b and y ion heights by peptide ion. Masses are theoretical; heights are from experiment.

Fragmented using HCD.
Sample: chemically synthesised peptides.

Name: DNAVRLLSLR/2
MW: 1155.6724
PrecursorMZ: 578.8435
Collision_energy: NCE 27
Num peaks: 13
175.119 140 y1
230.077 30 b2
288.203 10 y2
301.114 50 b3
375.235 30 y3
464.309 20 y8^2
488.319 20 y4
521.330 999 y9^2
556.284 10 b5
601.403 50 y5
782.452 30 b7
869.484 20 b8
982.568 90 b9

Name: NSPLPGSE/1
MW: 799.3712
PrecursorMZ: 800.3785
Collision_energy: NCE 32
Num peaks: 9
202.082 30 b2
235.092 70 y2
292.114 30 y3
299.135 120 b3
389.167 999 y4
412.219 50 b4
502.251 30 y5
599.304 100 y6
686.336 20 y7

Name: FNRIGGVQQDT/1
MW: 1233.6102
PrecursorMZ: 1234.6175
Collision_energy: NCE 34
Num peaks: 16
235.092 40 y2
262.119 110 b2
363.151 30 y3
418.220 250 b3
491.210 50 y4
531.304 50 b4
588.325 30 b5
645.347 30 b6
704.321 30 y7
744.415 30 b7
817.405 30 y8
872.474 70 b8
973.506 60 y9
1000.532 70 b9
1087.549 30 y10
1115.559 999 b10

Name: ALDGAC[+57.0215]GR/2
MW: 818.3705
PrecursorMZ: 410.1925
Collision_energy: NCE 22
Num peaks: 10
175.119 50 y1
185.128 330 b2
232.140 10 y2
300.155 70 b3
318.132 40 y6^2
374.674 60 y7^2
392.171 70 y3
463.208 20 y4
520.230 230 y5
635.257 999 y6

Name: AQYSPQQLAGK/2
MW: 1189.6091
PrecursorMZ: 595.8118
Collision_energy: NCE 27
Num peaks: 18
147.113 20 y1
200.103 749 b2
204.134 90 y2
275.171 80 y3
363.166 150 b3
371.216 140 y7^2
388.255 60 y4
414.732 20 y8^2
450.198 70 b4
496.264 40 y9^2
516.314 40 y5
560.293 20 y10^2
644.373 20 y6
741.425 619 y7
828.457 490 y8
916.452 10 b8
987.489 20 b9
991.521 999 y9

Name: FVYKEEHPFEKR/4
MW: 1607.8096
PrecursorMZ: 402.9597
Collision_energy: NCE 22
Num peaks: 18
175.119 20 y1
247.144 70 b2
303.214 30 y2
314.831 10 y7^3
338.692 230 y5^2
400.544 40 y9^3
407.222 20 y6^2
432.257 30 y3
454.898 999 y10^3
467.227 20 b7^2
471.743 20 y7^2
487.921 470 y11^3
536.265 100 y8^2
579.325 20 y4
600.312 120 y9^2
667.345 10 b5
676.378 30 y5
681.844 30 y10^2

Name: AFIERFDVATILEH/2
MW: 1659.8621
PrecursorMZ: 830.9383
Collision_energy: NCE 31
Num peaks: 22
156.077 999 y1
219.113 30 b2
285.119 260 y2
332.197 20 b3
398.203 180 y3
489.756 20 b8^2
511.287 40 y4
525.274 20 b9^2
575.798 40 b10^2
600.822 20 y10^2
612.335 30 y5
617.341 20 b5
683.372 30 y6
764.409 10 b6
782.441 20 y7
879.436 100 b7
978.504 60 b8
1049.542 70 b9
1150.589 160 b10
1263.673 170 b11
1376.757 150 b12
1505.800 250 b13

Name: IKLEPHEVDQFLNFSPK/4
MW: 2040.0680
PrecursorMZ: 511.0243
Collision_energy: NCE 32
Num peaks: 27
147.113 80 y1
239.637 20 y4^2
242.186 140 b2
244.166 749 y2
296.658 20 y5^2
331.198 300 y3
353.200 20 y6^2
355.270 40 b3
359.716 20 b6^2
424.237 90 b7^2
446.235 10 b11^3
473.771 70 b8^2
478.266 200 y4
484.313 80 b4
531.285 300 b9^2
592.309 999 y5
595.314 729 b10^2
632.328 10 b16^3
668.848 220 b11^2
705.393 340 y6
718.425 30 b6
725.390 10 b12^2
847.467 30 b7
852.461 40 y7
946.536 30 b8
1061.563 80 b9
1189.621 100 b10

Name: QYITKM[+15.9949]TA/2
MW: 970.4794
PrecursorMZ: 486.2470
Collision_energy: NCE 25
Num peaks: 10
191.103 220 y2
292.129 270 b2
338.138 120 y3
340.686 130 y6^2
405.213 90 b3
441.723 150 b7^2
466.233 300 y4
567.281 999 y5
680.365 569 y6
843.428 120 y7